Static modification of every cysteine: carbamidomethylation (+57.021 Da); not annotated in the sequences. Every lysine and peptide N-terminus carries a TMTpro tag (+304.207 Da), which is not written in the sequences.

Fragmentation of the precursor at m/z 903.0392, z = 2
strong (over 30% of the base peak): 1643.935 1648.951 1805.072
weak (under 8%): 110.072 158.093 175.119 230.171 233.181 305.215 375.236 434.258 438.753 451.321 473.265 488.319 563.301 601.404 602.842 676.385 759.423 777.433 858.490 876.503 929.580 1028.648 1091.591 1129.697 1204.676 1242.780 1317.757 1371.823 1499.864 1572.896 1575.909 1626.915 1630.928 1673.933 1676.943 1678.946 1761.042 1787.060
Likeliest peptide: EELTVSQLLLSLR
Confidence: 0.99
Alternatives: -
Mods: only the fixed ones | Calculated mass: 1804.0631 Da | Precursor mass error: +0.4 ppm | Explained intensity: 56% | Source protein: Optineurin (OPTN, A0A9F2WJP8) | Location: 221-233 | Protein's organism: Python bivittatus | Observed mass: 1804.064 Da | Residues whose order the peaks leave open: S6-Q7, S11-L12
Peak identities: 158.093 y1-NH3; 175.119 y1; 305.215 whole tag; 375.236 y3; 434.258 b1; 488.319 y4; 563.301 b2; 601.404 y5; 676.385 b3; 759.423 b4-H2O; 777.433 b4; 858.490 b5-H2O; 876.503 b5; 929.580 y8; 1028.648 y9; 1091.591 b7; 1129.697 y10; 1204.676 b8; 1242.780 y11; 1317.757 b9; 1371.823 y12; 1499.864 b11-H2O; 1805.072 precursor

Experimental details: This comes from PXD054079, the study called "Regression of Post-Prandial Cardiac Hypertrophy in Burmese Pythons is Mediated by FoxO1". Organism of origin: Python bivittatus. Sample details: material: heart ventricle tissue; mixed: pooled feeding timepoints (TMT multiplex). The digest was prepared with trypsin. Acquisition was done on Q Exactive HF-X. Fragments with a clear isotope pattern were recalculated as singly charged ions.